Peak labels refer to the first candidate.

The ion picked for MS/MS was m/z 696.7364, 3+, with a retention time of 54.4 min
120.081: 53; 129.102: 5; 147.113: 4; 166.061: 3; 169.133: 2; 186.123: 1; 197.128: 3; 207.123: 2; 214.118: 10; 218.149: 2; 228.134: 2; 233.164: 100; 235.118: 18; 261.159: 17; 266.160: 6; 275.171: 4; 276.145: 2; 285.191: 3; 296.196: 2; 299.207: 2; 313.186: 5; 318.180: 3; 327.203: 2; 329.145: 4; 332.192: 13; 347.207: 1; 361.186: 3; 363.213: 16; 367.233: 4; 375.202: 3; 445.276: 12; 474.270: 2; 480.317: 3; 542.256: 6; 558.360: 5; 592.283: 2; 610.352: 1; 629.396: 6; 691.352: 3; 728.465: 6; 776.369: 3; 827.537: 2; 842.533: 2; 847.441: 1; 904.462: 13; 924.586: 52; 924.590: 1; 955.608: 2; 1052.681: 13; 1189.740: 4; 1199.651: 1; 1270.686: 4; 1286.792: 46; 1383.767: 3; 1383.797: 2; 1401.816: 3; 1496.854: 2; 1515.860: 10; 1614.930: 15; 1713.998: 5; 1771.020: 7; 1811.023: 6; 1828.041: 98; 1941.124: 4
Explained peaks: y1 (147.11) | y2 (218.15) | y3 (275.17) | y4 (332.19) | y5 (445.28) | y6 (558.36) | y7 (629.40) | y8 (728.47) | y9 (827.54) | y10 (924.59) | y11 (1052.68) | y12 (1189.74) | y13 (1286.79) | y14 (1401.82) | y15 (1515.86) | y16 (1614.93) | y17 (1714.00) | y18 (1771.02) | y19 (1828.04) | y20 (1941.12) | b2 (261.16) | b3 (318.18) | b4 (375.20) | b5 (474.27) | y1-H2O (129.10) | y14-H2O (1383.80) | y19-NH3 (1811.02) | a2 (233.16) | a4 (347.21) | internal PV-CO (169.13) | internal VN-CO (186.12) | internal PV (197.13) | internal PH-CO (207.12) | internal VN (214.12) | internal IGG (228.13) | internal PH (235.12) | internal HK (266.16) | internal PVV (296.20) | internal VVN (313.19) | internal IGGV (327.20) | internal VND (329.15) | internal PHK (363.21) | internal PVVA (367.23) | internal PVVAI (480.32) | immonium F (120.08)
Interpretation: FIGGVVNDPHKPVVAILGGAK (99%)
Modified residues: none
Chemical formula: C97H158N26O25
Precursor mass error: -0.8 ppm
Share of listed intensity explained: 83%
Cleavages seen: 20 of 20
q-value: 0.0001
Measured neutral mass: 2087.187 Da

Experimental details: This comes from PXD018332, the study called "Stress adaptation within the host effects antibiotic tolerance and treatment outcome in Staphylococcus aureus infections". Species sampled: Staphylococcus aureus. The study asks how host-mediated stress (acidic pH, neutrophils, murine abscesses) and antibiotic treatment promote antibiotic-tolerant persisters in Staphylococcus aureus. Proteomics of insoluble protein fractions was used to link protein aggregation with dormancy and regrowth. Conditions of this sample: extract: insoluble protein fraction, trypsin digest. Proteins were digested with trypsin. These spectra were measured on Q Exactive.